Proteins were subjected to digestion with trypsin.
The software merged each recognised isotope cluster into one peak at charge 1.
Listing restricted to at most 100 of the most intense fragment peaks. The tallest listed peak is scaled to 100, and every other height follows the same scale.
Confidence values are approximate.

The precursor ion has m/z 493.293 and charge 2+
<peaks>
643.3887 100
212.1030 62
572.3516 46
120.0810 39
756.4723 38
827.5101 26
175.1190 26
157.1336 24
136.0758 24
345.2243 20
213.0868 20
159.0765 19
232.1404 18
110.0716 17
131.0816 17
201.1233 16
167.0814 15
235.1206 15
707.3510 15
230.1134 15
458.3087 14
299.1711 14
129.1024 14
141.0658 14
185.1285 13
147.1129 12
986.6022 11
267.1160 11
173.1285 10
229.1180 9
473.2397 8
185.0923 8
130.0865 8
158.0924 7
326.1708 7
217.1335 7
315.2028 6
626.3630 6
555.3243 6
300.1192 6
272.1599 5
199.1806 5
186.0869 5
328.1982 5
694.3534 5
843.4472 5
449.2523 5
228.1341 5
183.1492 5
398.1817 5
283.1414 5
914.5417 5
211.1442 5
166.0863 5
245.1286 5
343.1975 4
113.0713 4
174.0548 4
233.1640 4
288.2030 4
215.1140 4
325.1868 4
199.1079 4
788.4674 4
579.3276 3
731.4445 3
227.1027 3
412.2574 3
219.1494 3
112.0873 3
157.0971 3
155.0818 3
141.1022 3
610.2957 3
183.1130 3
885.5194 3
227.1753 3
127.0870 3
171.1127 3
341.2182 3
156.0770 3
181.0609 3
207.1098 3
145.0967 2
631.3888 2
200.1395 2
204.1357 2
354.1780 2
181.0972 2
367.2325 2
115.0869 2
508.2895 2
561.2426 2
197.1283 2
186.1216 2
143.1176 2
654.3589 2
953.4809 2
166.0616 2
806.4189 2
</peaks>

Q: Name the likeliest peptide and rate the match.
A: ASALANLLGR (0.99)

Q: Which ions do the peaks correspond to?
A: 175.12 [y1], 232.14 [y2], 345.22 [y3], 458.31 [y4], 572.35 [y5], 643.39 [y6], 756.47 [y7], 827.51 [y8], 914.54 [y9], 159.08 [b2], 230.11 [b3], 343.20 [b4], 158.09 [y1-NH3], 215.11 [y2-NH3], 328.20 [y3-NH3], 555.32 [y5-NH3], 626.36 [y6-NH3], 141.07 [b2-H2O], 212.10 [b3-H2O], 325.19 [b4-H2O], 131.08 [a2], 315.20 [a4], 143.12 [internal LG-CO], 157.13 [internal AL-CO], 171.11 [internal LG], 185.13 [internal AL], 186.09 [internal AN], 199.18 [internal LL-CO], 200.14 [internal NL-CO], 227.18 [internal LL], 228.13 [internal NL], 272.16 [internal SAL], 299.17 [internal LAN], 341.22 [internal NLL], 412.26 [internal LANL], 112.09 [R-NH3 immonium]

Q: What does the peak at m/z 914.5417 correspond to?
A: m/z 914.5417 = y9; the last 9 residues (SALANLLGR), charge 1+.

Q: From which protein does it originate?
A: Protein asunder (SFRICE_001937, A0A2H1WKC9, Spodoptera frugiperda), residues 330 to 339 (not unique: other genes encoding it, 1).

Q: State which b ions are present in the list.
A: b2, b3 and b4.